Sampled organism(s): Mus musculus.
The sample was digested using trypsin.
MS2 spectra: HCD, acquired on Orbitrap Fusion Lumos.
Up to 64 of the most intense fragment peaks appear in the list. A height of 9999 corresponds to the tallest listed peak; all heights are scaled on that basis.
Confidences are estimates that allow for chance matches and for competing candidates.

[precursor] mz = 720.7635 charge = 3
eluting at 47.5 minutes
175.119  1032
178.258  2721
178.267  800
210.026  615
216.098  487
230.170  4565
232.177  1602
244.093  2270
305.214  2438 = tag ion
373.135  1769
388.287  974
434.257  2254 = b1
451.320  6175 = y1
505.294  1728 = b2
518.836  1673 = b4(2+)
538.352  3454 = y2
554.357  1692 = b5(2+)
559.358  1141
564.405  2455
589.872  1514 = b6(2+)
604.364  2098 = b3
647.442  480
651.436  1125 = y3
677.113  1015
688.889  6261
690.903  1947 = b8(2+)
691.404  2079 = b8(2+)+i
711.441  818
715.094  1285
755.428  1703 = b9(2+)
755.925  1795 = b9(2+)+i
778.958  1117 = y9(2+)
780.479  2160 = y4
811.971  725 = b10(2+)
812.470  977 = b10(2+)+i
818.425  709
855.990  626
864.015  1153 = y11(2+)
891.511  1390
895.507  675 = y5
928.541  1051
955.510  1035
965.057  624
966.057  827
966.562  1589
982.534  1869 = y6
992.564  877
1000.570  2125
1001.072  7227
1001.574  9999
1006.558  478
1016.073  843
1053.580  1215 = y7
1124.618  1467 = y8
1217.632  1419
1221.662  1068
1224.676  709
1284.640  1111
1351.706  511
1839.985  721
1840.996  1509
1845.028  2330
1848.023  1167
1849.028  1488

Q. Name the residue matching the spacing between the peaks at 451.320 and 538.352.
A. The two peaks differ by 87.032; this matches serine (S), residue mass 87.032.

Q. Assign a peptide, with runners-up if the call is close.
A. [TMTpro]-EAVK[TMTpro]AASDELSK[TMTpro] (0.99)